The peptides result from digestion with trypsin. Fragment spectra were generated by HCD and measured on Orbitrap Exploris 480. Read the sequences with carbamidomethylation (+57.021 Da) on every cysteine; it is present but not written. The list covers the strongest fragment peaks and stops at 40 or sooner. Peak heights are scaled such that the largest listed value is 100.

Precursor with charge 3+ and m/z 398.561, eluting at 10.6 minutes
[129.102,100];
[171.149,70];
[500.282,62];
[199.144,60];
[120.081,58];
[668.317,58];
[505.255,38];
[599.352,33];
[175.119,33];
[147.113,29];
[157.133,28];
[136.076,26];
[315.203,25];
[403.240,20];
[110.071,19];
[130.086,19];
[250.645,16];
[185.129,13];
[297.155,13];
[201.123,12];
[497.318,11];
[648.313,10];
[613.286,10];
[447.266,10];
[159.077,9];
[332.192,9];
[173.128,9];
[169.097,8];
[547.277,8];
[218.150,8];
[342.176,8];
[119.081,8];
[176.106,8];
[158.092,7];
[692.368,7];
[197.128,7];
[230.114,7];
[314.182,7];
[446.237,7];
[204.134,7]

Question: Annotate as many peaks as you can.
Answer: 175.119 is y1 | 447.266 is y4 | 692.368 is y7 | 403.240 is b3 | 446.237 is b9++ | 158.092 is y1-NH3 | 120.081 is imm(F)

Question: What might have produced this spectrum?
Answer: RFVVSSASGKR
Match confidence: 90%

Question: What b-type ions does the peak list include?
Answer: b3 and b9.

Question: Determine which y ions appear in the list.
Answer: y1, y4 and y7.

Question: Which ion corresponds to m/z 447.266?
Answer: At m/z 447.266 the ion is y4, which denotes the last 4 residues (SGKR), charge 1+.

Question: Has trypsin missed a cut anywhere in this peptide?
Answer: 2 altogether: after R1 and K10.